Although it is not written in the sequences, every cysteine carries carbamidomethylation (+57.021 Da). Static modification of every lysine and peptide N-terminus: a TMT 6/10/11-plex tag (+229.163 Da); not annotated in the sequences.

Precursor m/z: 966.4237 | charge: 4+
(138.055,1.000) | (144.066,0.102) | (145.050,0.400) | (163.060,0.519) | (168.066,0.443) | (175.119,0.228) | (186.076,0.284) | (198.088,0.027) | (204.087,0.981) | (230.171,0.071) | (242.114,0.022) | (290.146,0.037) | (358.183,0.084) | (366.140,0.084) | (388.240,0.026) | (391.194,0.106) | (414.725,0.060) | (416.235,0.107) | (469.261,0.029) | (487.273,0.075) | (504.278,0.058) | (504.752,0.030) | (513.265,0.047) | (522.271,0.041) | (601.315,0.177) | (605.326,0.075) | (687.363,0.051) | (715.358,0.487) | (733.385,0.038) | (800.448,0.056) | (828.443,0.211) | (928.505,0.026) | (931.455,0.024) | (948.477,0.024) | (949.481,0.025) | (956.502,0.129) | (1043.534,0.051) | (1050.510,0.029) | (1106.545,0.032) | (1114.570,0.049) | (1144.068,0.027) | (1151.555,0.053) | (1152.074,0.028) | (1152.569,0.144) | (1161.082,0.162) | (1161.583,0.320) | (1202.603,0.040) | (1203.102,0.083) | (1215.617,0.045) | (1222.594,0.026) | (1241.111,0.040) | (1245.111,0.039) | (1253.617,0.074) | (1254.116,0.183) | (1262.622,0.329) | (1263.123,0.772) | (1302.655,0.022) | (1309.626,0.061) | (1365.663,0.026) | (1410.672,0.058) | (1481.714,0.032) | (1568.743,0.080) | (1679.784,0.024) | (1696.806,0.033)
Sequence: GEANNLQSATSATN[+1540.5285]QTLTDR isolated at M+1 (90%)
Modifications: an N-glycan of composition HexNAc2Hex7 on N14
Theoretical neutral mass: 3860.6743 Da
Intensity explained: 75%
Bonds covered: 17 of 19
Protein: Laminin subunit beta-1 (LanB1, P11046)
Residues: 1690-1709
Organism: Drosophila melanogaster
Measured neutral mass: 3861.666 Da (M+1 peak)
Order not fixed by the main ion series: G1-E2, T13-N14
Explained peaks: 138.055 = oxonium HexNAc fragment, 144.066 = oxonium HexNAc fragment, 168.066 = oxonium HexNAc-2H2O, 175.119 = y(1), 186.076 = oxonium HexNAc-H2O, 204.087 = oxonium HexNAc, 230.171 = cleaved tag, 290.146 = y(2), 366.140 = oxonium HexHexNAc, 388.240 = a(2), 391.194 = y(3), 416.235 = b(2), 469.261 = b(3)-H2O, 487.273 = b(3), 504.278 = y(4), 601.315 = b(4), 605.326 = y(5), 687.363 = a(5), 715.358 = b(5), 733.385 = y(6), 800.448 = a(6), 828.443 = b(6), 928.505 = a(7), 931.455 = y(8)-NH3, 948.477 = y(8), 949.481 = y(8) M+1, 956.502 = b(7), 1043.534 = b(8), 1106.545 = y(10), 1114.570 = b(9), 1161.082 = Y0++, 1161.583 = Y0++ M+1, 1215.617 = b(10), 1262.622 = Y1++, 1263.123 = Y1++ M+1, 1302.655 = b(11), 1365.663 = y(13)

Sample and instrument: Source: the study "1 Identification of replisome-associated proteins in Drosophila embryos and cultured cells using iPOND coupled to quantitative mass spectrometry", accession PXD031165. Species of origin: Drosophila melanogaster. Recorded for this sample: extract: iPOND streptavidin pull-down of EdU-labelled nascent chromatin; multiplexed conditions: EdU pulse and thymidine chase replicates. Enzyme used for proteolysis: trypsin. Fragmented by HCD.